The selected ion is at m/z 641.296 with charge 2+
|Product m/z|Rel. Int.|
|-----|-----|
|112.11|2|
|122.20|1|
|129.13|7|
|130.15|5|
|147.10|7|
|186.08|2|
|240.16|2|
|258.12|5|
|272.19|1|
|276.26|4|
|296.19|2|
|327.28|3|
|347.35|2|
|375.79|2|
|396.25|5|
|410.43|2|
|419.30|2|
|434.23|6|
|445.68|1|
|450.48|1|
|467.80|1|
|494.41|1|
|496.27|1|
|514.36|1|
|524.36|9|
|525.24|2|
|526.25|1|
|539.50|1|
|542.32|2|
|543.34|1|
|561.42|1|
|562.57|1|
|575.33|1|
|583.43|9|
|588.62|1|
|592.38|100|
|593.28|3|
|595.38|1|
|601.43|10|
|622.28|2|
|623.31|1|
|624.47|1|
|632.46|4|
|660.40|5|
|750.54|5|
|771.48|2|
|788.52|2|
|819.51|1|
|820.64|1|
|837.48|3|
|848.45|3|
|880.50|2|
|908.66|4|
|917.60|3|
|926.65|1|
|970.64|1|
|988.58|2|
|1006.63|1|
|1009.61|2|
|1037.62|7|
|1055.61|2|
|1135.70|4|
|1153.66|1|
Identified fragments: {"347.35": "y3 +DGR", "258.12": "b2 +QE", "1055.61": "y11-98", "1135.70": "y11-18", "525.24": "b5-98", "837.48": "b9-98", "917.60": "b9-18", "592.38": "parent-98^2", "632.46": "parent-18^2"}
What it could be:
  QEAT[Phospho]LVVGGDGR (prob. 80%)
  VHHRT[Phospho]HTGEK (prob. 10%)
Measured neutral mass: 1280.577 Da

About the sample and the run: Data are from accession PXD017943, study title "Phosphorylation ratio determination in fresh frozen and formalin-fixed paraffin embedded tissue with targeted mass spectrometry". The sample derives from Homo sapiens. Sample conditions: material: formalin-fixed paraffin-embedded brain tissue; clinical group: glioblastoma multiforme. Instrument: Orbitrap Fusion Lumos. The fragment scans are low resolution (about ±0.5 m/z).